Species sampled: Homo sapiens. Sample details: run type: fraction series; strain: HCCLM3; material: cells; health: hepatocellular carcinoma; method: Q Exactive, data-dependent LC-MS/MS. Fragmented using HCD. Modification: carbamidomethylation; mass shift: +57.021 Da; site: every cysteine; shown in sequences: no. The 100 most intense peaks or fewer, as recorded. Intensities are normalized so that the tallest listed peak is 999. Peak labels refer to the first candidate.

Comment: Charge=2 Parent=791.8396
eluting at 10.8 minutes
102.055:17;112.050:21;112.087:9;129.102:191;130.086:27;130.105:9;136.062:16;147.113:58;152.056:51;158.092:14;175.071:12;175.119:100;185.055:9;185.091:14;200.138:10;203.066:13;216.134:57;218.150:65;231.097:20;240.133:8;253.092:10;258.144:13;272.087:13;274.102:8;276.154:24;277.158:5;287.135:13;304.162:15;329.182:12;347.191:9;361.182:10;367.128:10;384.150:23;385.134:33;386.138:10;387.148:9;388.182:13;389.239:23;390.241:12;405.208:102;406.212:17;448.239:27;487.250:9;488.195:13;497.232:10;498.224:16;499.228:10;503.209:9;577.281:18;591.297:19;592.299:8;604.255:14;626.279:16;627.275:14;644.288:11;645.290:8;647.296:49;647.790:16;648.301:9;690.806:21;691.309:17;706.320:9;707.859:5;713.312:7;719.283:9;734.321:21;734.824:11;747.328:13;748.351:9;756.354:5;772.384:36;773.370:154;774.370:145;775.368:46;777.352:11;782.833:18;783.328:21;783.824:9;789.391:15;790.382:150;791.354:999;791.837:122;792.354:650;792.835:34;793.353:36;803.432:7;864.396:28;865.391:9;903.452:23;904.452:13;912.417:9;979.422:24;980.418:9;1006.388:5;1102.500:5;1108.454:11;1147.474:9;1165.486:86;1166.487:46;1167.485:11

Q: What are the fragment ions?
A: 102.055 = imm E, 129.102 = y(1)-H2O, 130.086 = y(1)-NH3, 130.105 = y(1)-H2O M+1, 147.113 = y(1), 175.071 = a(2), 185.055 = b(2)-H2O, 200.138 = y(2)-H2O, 203.066 = b(2), 218.150 = y(2), 272.087 = b(3)-H2O, 274.102 = int DSA, 329.182 = y(3)-H2O, 347.191 = y(3), 448.239 = y(4), 577.281 = y(5), 604.255 = b(6), 647.296 = y(12)²⁺, 690.806 = y(13)²⁺, 691.309 = y(13)²⁺ M+1, 706.320 = y(6), 719.283 = b(7), 734.321 = y(14)²⁺, 734.824 = y(14)²⁺ M+1, 777.352 = y(7), 782.833 = parent-H2O²⁺, 783.328 = parent-NH3²⁺, 783.824 = parent-NH3²⁺ M+1, 791.837 = parent²⁺, 864.396 = y(8), 979.422 = y(9), 980.418 = y(9) M+1, 1006.388 = b(10), 1108.454 = y(10), 1147.474 = y(11)-H2O, 1165.486 = y(11), 1166.487 = y(11) M+1, 1167.485 = y(11) M+2

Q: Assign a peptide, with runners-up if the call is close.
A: DSSKGEDSAEETEAK (99%)